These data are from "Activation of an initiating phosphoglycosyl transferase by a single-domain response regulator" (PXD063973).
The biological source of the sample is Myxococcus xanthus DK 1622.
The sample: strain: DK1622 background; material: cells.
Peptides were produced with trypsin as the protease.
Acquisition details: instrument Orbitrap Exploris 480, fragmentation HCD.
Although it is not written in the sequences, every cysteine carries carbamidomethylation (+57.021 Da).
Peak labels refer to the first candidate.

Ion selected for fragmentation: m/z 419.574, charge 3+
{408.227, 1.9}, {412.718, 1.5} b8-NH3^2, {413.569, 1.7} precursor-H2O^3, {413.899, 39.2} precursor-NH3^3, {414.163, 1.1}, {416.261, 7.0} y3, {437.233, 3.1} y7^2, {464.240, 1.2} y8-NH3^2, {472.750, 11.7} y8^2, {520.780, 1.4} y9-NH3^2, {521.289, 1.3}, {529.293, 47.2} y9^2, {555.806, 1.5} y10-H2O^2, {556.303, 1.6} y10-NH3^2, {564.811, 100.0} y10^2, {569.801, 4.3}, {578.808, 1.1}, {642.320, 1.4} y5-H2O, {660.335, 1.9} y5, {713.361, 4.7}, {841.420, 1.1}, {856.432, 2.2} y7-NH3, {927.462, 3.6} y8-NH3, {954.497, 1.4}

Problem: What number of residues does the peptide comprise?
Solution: The peptide is 11 residues long.

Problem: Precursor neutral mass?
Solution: 1255.700 Da, where the mass equals 3 times (m/z − 1.00728).

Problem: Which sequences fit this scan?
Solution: KALAGREDQLR
Reliability: 0.99
Other contenders: none close

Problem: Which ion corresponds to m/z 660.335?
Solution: m/z: 660.335 | Ion: y5 | Description: the last 5 residues (EDQLR), charge 1+

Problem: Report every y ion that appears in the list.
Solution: y3, y5, y7, y8, y9 and y10.

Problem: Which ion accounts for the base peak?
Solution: The ion at m/z 564.811 is y10^2, corresponding to the last 10 residues (ALAGREDQLR), charge 2+.

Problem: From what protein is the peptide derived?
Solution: Adventurous-gliding motility protein Z (aglZ, Q1D823), residues 1084 to 1094.